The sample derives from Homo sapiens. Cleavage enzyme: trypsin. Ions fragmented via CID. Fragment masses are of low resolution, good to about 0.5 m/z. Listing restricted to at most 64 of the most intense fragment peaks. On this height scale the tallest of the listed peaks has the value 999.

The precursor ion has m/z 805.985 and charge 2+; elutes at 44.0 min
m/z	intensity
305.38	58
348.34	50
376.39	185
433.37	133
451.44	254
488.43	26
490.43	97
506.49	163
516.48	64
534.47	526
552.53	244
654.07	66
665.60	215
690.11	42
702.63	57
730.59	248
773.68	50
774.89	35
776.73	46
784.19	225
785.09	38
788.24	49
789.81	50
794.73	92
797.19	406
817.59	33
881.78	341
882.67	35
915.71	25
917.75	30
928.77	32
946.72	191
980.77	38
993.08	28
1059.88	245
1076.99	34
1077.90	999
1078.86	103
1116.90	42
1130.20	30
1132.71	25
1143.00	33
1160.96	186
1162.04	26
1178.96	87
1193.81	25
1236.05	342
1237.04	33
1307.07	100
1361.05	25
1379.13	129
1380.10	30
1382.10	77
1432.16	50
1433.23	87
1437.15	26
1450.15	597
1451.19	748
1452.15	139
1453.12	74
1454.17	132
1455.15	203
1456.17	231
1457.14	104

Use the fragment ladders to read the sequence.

Precursor (2+) at m/z 805.985: neutral mass 1609.955 Da.

The y ladder begins at 19.018 (water plus a proton) and is read from the C-terminus:
y1 451.44: +432.42 = K(+304.21)
y2 552.53: +101.09 = T
y3 665.60: +113.07 = L/I
y4 794.73: +129.13 = E
y5 881.78: +87.05 = S
y6 980.77: +98.99 = V
y7 1077.90: +97.13 = P
y8 1178.96: +101.06 = T
y9 1236.05: +57.09 = G
Between the last y ion and the whole peptide (MH+): 374.91 = A with the terminal +304.21

Here is the b series, read from the N-terminus and starting from a proton (1.007):
b1 376.39: +375.38 = A with the terminal +304.21
b2 433.37: +56.98 = G
b3 534.47: +101.10 = T
b5 730.59: +196.12 = a mass that would fit P + V
b6 817.59: +87.00 = S
b7 946.72: +129.13 = E
Remaining mass between the last b ion and MH+ - H2O: 646.23 = a gap (residues unknown)

The peptide assignment is [TMTpro]-AGTPVSELTK[TMTpro], for which the calculated mass is 1609.954 Da. The ladders do not distinguish L from I.

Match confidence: very high
Fragment annotation: 348.34 -> a1, 376.39 -> b1, 433.37 -> b2, 451.44 -> y1, 506.49 -> a3, 516.48 -> b3-H2O, 534.47 -> b3, 552.53 -> y2, 665.60 -> y3, 702.63 -> a5, 730.59 -> b5, 776.73 -> y4-H2O, 794.73 -> y4, 797.19 -> parent-H2O++, 817.59 -> b6, 881.78 -> y5, 882.67 -> y5 isotope, 928.77 -> b7-H2O, 946.72 -> b7, 980.77 -> y6, 1059.88 -> b8 or y7-H2O, 1077.90 -> y7, 1078.86 -> y7 isotope, 1132.71 -> a9, 1160.96 -> b9 or y8-H2O, 1178.96 -> y8, 1236.05 -> y9, 1237.04 -> y9 isotope